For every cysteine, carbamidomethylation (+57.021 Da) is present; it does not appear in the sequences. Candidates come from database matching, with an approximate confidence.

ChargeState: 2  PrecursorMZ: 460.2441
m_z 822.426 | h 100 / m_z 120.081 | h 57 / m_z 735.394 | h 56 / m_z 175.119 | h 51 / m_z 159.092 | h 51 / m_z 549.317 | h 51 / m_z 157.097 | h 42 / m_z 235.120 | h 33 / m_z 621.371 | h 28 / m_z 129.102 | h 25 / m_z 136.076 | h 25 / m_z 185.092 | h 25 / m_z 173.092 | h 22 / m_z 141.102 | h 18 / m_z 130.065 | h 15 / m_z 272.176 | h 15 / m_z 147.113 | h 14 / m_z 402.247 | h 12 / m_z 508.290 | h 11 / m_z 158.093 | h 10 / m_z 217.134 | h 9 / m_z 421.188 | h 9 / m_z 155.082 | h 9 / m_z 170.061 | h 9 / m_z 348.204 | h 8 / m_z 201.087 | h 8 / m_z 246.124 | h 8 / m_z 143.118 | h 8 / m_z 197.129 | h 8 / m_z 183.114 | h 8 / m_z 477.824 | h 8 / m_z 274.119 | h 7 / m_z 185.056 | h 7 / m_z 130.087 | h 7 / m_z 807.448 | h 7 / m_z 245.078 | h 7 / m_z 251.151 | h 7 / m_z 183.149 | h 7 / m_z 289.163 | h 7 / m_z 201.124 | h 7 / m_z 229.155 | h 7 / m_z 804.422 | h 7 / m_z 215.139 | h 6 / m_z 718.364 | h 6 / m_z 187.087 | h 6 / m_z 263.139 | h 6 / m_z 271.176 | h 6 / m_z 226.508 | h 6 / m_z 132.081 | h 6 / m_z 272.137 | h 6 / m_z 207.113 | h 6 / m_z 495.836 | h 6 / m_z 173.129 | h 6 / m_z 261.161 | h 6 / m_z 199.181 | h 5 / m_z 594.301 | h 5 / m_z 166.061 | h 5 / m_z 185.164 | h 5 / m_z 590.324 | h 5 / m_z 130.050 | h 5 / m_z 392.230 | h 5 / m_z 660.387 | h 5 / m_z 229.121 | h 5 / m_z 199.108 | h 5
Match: PSWFLNR
Estimated confidence: high, 99%
Other contenders: none
Monoisotopic mass: 918.4712 Da | Error: +2.7 ppm | Protein: Ribosomal 40S subunit protein S18B (RPS18, A0ABP0D6H7) | Residues: 82-88 | Precursor neutral mass: 918.474 Da | Peptide ends: one end was not made by the enzyme | Order taken from the database: none
Identified fragments:
m_z 822.426 | h 100 | ion y6 / m_z 120.081 | h 57 | ion immonium F / m_z 735.394 | h 56 | ion y5 / m_z 175.119 | h 51 | ion y1 / m_z 159.092 | h 51 | ion immonium W / m_z 549.317 | h 51 | ion y4 / m_z 157.097 | h 42 | ion a2 / m_z 235.120 | h 33 | ion ? / m_z 621.371 | h 28 | ion ? / m_z 129.102 | h 25 | ion ? / m_z 136.076 | h 25 | ion ? / m_z 185.092 | h 25 | ion b2 / m_z 173.092 | h 22 | ion ? / m_z 141.102 | h 18 | ion ? / m_z 130.065 | h 15 | ion ? / m_z 272.176 | h 15 | ion ? / m_z 147.113 | h 14 | ion ? / m_z 402.247 | h 12 | ion y3 / m_z 508.290 | h 11 | ion ? / m_z 158.093 | h 10 | ion y1-NH3 / m_z 217.134 | h 9 | ion ? / m_z 421.188 | h 9 | ion int. SWF / m_z 155.082 | h 9 | ion ? / m_z 170.061 | h 9 | ion ? / m_z 348.204 | h 8 | ion ? / m_z 201.087 | h 8 | ion ? / m_z 246.124 | h 8 | ion int. SW-CO / m_z 143.118 | h 8 | ion ? / m_z 197.129 | h 8 | ion ? / m_z 183.114 | h 8 | ion ? / m_z 477.824 | h 8 | ion ? / m_z 274.119 | h 7 | ion int. SW / m_z 185.056 | h 7 | ion ? / m_z 130.087 | h 7 | ion ? / m_z 807.448 | h 7 | ion ? / m_z 245.078 | h 7 | ion ? / m_z 251.151 | h 7 | ion ? / m_z 183.149 | h 7 | ion ? / m_z 289.163 | h 7 | ion y2 / m_z 201.124 | h 7 | ion ? / m_z 229.155 | h 7 | ion ? / m_z 804.422 | h 7 | ion y6-H2O / m_z 215.139 | h 6 | ion ? / m_z 718.364 | h 6 | ion y5-NH3 / m_z 187.087 | h 6 | ion ? / m_z 263.139 | h 6 | ion ? / m_z 271.176 | h 6 | ion ? / m_z 226.508 | h 6 | ion ? / m_z 132.081 | h 6 | ion ? / m_z 272.137 | h 6 | ion y2-NH3 / m_z 207.113 | h 6 | ion ? / m_z 495.836 | h 6 | ion ? / m_z 173.129 | h 6 | ion ? / m_z 261.161 | h 6 | ion int. FL / m_z 199.181 | h 5 | ion ? / m_z 594.301 | h 5 | ion ? / m_z 166.061 | h 5 | ion ? / m_z 185.164 | h 5 | ion ? / m_z 590.324 | h 5 | ion ? / m_z 130.050 | h 5 | ion ? / m_z 392.230 | h 5 | ion ? / m_z 660.387 | h 5 | ion ? / m_z 229.121 | h 5 | ion ? / m_z 199.108 | h 5 | ion ?

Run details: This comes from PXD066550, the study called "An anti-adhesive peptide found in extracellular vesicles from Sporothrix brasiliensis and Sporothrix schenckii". Taxon: Sporothrix sp. The proteins had been digested by trypsin. Data were collected with HCD fragmentation on Orbitrap Exploris 480.